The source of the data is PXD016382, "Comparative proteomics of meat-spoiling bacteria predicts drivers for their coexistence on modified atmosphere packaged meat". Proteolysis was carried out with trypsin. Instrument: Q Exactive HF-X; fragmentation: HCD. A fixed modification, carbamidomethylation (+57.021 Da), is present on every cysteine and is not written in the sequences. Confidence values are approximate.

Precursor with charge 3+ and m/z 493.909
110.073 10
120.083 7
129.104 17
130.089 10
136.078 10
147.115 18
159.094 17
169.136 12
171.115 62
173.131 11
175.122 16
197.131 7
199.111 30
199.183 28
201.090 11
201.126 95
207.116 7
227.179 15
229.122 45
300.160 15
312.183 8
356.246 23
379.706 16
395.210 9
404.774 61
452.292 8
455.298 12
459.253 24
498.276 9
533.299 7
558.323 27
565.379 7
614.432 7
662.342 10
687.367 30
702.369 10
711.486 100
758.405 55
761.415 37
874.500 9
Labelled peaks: no assignments
Candidates, best first: no reliable match